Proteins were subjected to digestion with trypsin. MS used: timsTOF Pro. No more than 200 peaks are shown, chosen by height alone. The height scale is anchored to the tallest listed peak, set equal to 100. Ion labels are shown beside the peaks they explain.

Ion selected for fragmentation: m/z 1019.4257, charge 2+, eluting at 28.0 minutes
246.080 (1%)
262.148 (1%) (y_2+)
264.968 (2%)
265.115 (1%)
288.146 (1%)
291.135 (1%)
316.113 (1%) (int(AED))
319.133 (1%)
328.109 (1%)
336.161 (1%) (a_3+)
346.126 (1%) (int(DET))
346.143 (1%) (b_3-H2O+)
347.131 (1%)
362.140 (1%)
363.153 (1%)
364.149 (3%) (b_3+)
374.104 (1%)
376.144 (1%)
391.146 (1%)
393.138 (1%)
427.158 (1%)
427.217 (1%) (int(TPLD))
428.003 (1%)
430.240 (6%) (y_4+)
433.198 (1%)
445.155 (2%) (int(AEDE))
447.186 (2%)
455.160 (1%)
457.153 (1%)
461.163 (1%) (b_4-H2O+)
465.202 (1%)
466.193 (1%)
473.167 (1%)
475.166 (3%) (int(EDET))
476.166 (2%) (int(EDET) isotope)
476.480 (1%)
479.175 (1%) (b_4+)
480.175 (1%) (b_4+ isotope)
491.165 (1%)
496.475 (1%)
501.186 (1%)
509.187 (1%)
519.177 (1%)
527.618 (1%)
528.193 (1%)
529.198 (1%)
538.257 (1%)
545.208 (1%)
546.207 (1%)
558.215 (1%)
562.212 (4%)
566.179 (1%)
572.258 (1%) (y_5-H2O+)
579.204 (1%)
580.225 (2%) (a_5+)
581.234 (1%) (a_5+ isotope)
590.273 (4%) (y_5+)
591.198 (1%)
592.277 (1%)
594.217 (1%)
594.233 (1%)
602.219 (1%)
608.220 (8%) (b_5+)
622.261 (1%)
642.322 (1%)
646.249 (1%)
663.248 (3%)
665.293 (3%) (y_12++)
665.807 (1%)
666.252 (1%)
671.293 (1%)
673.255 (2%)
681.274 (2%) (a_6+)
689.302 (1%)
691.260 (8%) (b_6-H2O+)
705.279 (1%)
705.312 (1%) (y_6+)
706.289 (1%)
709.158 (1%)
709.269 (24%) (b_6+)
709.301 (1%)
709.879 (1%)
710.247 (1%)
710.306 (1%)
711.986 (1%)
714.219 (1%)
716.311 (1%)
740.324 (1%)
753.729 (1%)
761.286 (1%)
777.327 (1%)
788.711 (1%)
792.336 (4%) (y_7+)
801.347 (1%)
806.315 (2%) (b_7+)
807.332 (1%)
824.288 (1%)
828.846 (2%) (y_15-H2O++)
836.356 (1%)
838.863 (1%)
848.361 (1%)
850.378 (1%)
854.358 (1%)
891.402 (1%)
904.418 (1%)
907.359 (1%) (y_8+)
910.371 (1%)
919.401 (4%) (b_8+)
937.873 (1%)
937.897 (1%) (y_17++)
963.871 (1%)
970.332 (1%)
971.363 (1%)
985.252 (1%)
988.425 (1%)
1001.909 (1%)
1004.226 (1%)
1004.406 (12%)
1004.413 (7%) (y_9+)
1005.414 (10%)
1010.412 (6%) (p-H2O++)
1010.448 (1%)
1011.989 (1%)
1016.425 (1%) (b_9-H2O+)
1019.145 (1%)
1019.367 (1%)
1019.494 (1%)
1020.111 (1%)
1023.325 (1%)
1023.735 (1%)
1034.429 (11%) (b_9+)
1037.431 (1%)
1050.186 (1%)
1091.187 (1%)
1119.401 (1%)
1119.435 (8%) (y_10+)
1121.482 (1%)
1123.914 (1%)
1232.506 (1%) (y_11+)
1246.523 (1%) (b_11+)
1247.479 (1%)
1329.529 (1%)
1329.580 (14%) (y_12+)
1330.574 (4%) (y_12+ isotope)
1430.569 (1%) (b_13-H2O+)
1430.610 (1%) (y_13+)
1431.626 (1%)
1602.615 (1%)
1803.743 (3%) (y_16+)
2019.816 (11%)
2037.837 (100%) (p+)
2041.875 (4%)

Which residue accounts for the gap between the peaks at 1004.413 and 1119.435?
Observed difference: 115.022. Matching residue: aspartate (D). Residue mass: 115.027.

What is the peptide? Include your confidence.
YAEDETPLDPDSDC[Carbamidomethyl]PASR
Confidence: 0.99

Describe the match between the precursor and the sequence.
With a calculated m/z of 1019.4207, the error comes to +4.9 ppm.

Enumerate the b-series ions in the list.
b3, b4, b5, b6, b7, b8, b9 and b11.

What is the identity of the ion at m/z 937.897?
m/z 937.897 is identified as y_17++, representing the last 17 residues (AEDETPLDPDSDCPASR), charge 2+.